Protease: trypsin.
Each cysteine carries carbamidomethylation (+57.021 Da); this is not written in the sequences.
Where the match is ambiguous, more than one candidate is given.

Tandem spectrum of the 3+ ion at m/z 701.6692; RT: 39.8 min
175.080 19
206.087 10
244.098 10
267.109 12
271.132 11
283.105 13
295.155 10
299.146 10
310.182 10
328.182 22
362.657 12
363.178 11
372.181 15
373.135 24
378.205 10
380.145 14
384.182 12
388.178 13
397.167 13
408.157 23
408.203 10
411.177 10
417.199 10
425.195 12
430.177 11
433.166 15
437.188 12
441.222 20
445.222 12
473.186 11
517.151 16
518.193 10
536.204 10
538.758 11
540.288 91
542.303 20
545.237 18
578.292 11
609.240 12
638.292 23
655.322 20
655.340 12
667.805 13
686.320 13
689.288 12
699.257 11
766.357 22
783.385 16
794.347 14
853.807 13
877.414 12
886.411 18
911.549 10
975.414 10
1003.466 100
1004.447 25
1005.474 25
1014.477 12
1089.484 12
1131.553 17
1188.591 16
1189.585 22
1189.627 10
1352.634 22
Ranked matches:
#1 VVESSSYYGKGYQDVEHR (0.90)
Modified residues: none
Theoretical neutral mass: 2101.9705 Da
Mass error: +7.3 ppm
Intensity explained: 37%
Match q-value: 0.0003
Observed mass: 2101.986 Da
Stretches of unproven order: V1-E3, S4-Y8, G11-Y12, E16-R18
Identified fragments:
ion	m/z
y8	1003.466
y4	540.288
y5-NH3	638.292
b3	328.182
y6-NH3	766.357
y10 isotope	1189.585
y5	655.322
y3	441.222
y9	1131.553
y10	1188.591
y6	783.385
y11-NH3++	667.805
b3-H2O	310.182
y2-NH3	295.155